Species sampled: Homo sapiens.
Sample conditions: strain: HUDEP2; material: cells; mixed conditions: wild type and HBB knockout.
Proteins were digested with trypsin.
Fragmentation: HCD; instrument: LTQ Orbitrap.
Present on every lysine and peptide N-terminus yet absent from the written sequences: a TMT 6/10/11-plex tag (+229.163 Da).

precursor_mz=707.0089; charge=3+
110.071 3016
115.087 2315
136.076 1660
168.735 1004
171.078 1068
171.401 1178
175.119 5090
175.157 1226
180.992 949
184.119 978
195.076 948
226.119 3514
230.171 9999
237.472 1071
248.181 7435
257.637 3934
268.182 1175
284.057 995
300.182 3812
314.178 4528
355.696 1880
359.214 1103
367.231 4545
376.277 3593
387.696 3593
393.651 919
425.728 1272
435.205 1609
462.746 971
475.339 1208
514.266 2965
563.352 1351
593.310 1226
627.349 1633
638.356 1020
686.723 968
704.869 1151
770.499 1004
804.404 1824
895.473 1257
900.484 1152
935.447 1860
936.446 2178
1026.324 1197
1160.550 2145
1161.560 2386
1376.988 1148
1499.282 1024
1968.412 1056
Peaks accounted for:
y1 +R	175.119
y3 +ME	435.205
y6 +QQL	804.404
y7 +M	935.447
y9 +PQ	1160.550
b1 +H	367.231
b1^2	184.119
b2 +M(ox)	514.266
b2^2	257.637
b3 +I	627.349
b3^2	314.178
b4^2 +M(ox)	387.696
b3-CH4SO	563.352
b6-CH4SO	895.473
Imm-H	110.071
cleaved tag	230.171
y7 isotope	936.446
y9 isotope	1161.560
Best hit: HM(ox)IM(ox)ANPQMQQLMER
Conf.: 0.99
PTMs: oxidation on M2 and oxidation on M4 | Molecular formula: C84[13C]4H148N25[15N]O26S4 | Calculated monoisotopic mass: 2118.0045 Da | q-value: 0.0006 | Protein match: Ubiquilin-4 (UBQLN4, Q9NRR5) | Position in protein: 217-231 | Order not shown by the fragments: A5-N6, P7-Q8, Q10-L12, M13-E14